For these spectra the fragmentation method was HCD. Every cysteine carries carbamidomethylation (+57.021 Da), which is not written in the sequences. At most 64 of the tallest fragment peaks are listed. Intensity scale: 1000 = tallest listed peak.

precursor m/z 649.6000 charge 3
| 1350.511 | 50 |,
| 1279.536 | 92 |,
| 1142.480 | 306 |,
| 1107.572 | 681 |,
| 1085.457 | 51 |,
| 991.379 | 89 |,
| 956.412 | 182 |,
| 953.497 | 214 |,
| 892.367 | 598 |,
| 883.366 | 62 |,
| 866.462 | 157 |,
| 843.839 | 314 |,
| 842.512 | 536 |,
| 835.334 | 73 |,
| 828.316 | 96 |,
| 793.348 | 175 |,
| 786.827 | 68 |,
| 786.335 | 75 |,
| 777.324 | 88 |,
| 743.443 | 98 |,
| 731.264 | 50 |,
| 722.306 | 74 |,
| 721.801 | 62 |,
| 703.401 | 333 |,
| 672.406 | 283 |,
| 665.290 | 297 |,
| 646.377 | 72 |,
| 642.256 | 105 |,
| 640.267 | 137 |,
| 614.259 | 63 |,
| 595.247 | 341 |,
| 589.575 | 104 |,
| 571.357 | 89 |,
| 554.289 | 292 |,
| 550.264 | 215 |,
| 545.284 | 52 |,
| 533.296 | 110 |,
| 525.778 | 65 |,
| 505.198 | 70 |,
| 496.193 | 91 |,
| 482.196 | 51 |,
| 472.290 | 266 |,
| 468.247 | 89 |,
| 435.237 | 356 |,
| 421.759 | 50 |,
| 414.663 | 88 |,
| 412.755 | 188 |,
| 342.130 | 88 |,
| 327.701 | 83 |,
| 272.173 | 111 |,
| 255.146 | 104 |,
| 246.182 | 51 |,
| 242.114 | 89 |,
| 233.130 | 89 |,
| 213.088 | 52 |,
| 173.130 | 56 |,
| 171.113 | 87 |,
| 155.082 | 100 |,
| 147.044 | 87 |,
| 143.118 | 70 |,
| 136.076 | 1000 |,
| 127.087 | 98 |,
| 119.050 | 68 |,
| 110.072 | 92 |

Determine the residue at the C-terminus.
R, that is, arginine.

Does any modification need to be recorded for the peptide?
No reportable modification.

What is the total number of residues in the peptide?
Number of residues: 15.

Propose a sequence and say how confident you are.
1. YPDEYHGEYQDDYPR: 99%

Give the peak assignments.
110.07  immonium H
136.08  immonium Y
213.09  internal-PD
233.13  a_2+
255.15  y_2-NH3+
272.17  y_2+
342.13  internal-PDE
435.24  y_3+
496.19  b_8++
505.20  b_4+
550.26  y_4+
595.25  y_14+++
640.27  y_10++
642.26  internal-PDEYH
665.29  y_5+
721.80  y_11++
722.31  y_11++ isotope
777.32  y_12-H2O++
786.34  y_12++
793.35  y_6+
835.33  y_13-NH3++
843.84  y_13++
883.37  y_14-H2O++
892.37  y_14++
956.41  y_7+
991.38  b_8+
1085.46  y_8+
1142.48  y_9+
1279.54  y_10+